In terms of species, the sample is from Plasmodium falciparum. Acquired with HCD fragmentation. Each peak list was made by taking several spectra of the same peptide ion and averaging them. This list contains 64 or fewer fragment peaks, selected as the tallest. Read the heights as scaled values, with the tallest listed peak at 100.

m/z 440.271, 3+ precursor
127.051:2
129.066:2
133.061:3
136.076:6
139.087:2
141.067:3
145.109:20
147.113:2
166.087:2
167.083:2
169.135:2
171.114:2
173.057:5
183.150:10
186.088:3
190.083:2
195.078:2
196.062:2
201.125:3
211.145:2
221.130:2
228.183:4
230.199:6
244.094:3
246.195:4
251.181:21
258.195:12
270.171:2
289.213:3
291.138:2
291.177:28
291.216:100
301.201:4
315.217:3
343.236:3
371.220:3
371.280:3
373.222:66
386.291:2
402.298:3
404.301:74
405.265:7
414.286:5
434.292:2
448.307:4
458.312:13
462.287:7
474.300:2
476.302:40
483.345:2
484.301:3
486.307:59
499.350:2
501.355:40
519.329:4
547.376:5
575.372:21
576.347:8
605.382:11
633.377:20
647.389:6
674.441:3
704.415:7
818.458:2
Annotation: 291.216 = y1 +K[iTRAQ4plex], 404.301 = y2 +L, 501.355 = y3 +P, 251.181 = y3++, 258.195 = b1 +[iTRAQ4plex]-I, 373.222 = b2 +D, 486.307 = b3 +L, 633.377 = b4 +F, 704.415 = b5 +A, 818.458 = b6 +N, 386.291 = y2-H2O, 483.345 = y3-H2O, 230.199 = a1, 458.312 = a3, 605.382 = a4, 183.150 = internal PL-CO, 186.088 = internal AN, 211.145 = internal PL, 145.109 = tag ion
Leading candidate: [iTRAQ4plex]-IDLFANPLK[iTRAQ4plex] [0.99]
Intensity explained: 68%
Bond coverage: 8 of 8